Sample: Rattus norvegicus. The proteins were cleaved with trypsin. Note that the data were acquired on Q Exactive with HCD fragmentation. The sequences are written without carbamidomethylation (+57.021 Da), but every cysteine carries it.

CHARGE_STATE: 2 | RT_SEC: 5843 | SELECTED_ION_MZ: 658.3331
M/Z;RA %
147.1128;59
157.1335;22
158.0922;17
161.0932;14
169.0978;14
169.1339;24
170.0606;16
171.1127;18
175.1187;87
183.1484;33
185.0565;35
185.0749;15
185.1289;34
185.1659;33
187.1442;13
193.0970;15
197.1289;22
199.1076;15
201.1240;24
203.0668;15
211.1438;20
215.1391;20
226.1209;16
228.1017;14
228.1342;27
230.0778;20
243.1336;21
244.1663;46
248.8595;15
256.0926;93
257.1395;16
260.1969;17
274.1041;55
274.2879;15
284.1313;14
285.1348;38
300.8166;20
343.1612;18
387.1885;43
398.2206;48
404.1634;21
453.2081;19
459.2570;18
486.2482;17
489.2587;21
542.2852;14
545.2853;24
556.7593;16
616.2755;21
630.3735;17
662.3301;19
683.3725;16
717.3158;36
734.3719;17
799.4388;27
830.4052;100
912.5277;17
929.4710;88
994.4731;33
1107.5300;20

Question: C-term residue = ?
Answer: Arginine [R].

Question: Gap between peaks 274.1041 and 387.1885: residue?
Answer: Gap 113.0844: leucine or isoleucine (L/I), residue mass 113.0841.

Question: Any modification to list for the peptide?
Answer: No, there is none to report.

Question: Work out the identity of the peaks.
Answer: 175.12 is y1 +R; 453.21 is y3 +YD; 616.28 is y4 +Y; 717.32 is y5 +T; 830.41 is y6 +I; 929.47 is y7 +V; 203.07 is b2 +DS; 274.10 is b3 +A; 387.19 is b4 +L; 486.25 is b5 +V; 158.09 is y1-NH3; 185.06 is b2-H2O; 256.09 is b3-H2O

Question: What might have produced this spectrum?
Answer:
1) DSALVITYYDR - confident

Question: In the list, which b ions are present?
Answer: b2, b3, b4 and b5.

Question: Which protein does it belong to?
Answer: Zinc finger protein ZPR1 (Zpr1, A6J476), residues 214 to 224.

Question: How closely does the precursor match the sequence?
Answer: Compared with the calculated m/z (658.3301), the error amounts to +4.6 ppm.

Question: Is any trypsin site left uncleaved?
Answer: None present.